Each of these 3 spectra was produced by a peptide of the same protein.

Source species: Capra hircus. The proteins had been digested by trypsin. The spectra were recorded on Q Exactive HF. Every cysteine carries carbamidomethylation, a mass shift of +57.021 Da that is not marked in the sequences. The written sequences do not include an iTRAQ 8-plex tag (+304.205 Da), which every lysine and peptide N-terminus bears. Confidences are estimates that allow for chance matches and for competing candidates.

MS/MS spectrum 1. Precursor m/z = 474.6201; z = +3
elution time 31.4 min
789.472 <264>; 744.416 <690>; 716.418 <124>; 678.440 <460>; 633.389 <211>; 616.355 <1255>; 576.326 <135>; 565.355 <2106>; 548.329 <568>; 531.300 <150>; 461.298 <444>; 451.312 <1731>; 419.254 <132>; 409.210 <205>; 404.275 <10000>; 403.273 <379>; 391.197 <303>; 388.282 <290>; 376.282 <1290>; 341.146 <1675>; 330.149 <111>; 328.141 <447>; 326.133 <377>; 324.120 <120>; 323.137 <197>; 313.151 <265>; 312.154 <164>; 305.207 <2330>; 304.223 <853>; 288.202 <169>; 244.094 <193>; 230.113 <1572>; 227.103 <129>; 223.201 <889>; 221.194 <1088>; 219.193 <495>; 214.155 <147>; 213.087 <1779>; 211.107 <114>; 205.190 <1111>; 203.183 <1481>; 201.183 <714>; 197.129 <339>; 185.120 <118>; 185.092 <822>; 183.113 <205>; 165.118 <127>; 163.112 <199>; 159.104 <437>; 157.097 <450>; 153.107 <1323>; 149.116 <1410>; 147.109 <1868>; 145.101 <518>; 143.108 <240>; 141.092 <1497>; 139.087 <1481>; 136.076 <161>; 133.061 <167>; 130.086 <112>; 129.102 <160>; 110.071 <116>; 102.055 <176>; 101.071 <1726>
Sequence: VPDQLNK
Match probability: 98%
Explained peaks: 451.312: y1 +K, 565.355: y2 +N, 678.440: y3 +L, 404.275: b1 +V, 616.355: b3 +PD, 744.416: b4 +Q, 548.329: y2-NH3, 789.472: y4-NH3, 376.282: a1, 716.418: a4, 101.071: imm Q

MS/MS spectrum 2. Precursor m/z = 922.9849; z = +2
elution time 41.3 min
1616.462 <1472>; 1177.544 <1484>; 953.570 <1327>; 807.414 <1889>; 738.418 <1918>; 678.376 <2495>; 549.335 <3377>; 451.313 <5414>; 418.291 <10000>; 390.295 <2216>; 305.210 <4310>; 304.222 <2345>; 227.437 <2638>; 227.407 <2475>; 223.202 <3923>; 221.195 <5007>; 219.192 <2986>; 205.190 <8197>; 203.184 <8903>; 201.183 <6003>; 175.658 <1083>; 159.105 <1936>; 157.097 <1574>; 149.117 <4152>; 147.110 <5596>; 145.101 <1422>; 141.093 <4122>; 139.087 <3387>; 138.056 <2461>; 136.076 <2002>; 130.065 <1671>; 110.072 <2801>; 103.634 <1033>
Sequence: LMEENWSAEK
Match probability: 99%
Explained peaks: 451.313: y1 +K, 738.418: y4 +SAE, 418.291: b1 +L, 549.335: b2 +M, 678.376: b3 +E, 807.414: b4 +E, 1177.544: b7-NH3, 390.295: a1, 305.210: whole tag

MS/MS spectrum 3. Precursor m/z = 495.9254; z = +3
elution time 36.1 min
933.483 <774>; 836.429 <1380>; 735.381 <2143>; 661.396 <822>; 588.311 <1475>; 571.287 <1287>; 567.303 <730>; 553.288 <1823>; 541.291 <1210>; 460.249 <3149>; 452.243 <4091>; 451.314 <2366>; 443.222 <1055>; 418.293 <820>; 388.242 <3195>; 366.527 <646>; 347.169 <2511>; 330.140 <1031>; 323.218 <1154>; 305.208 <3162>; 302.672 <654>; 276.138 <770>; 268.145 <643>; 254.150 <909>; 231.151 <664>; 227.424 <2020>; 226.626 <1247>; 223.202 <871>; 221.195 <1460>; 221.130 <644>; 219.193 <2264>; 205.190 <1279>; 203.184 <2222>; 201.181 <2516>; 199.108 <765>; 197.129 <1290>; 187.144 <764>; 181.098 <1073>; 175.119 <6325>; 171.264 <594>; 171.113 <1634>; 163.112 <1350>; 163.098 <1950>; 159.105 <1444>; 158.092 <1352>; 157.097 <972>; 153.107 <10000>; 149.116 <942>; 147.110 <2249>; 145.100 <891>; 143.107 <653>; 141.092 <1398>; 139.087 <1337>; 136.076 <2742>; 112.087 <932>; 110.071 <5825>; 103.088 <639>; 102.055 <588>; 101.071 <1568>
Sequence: M[Oxidation]TPTFQLGDR
Match probability: 99%
Explained peaks: 175.119: y1 +R, 347.169: y3 +GD, 460.249: y4 +L, 588.311: y5 +Q, 735.381: y6 +F, 836.429: y7 +T, 933.483: y8 +P, 452.243: b1 +M[Oxidation], 553.288: b2 +T, 158.092: y1-NH3, 330.140: y3-NH3, 443.222: y4-NH3, 571.287: y5-NH3, 101.071: imm Q, 112.087: imm R-NH3

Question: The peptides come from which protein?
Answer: Zona pellucida sperm-binding protein 3 (ZP3, A0A452FKU4).

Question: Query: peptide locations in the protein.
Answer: LMEENWSAEK (185-194), MTPTFQLGDR (195-204), VPDQLNK (301-307).

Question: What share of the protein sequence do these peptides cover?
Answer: That is 27 of 432 residues, so 6%.